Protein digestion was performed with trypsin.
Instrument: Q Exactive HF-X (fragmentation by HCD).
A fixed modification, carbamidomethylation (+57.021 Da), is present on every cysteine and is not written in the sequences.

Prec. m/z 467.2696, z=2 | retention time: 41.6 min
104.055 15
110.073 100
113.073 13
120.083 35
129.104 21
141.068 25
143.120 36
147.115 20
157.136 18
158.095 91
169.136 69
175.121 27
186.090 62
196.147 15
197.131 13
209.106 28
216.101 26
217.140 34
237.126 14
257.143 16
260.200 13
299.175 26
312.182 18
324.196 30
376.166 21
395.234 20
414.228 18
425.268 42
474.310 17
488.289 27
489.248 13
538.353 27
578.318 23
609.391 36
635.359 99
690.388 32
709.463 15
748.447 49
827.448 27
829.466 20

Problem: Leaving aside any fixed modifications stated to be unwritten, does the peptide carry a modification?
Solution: No, nothing to report.

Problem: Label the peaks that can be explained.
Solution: 120.083 (Imm-F) | 129.104 (y1-H2O) | 147.115 (y1) | 158.095 (a2) | 186.090 (b2) | 260.200 (y2) | 299.175 (b3) | 376.166 (FNN internal) | 488.289 (y4) | 635.359 (y5) | 748.447 (y6)

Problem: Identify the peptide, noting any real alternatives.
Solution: NAIFNNIK (confidence 99%)

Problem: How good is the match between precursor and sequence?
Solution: Calculated m/z 467.2613 implies an error of +17.9 ppm.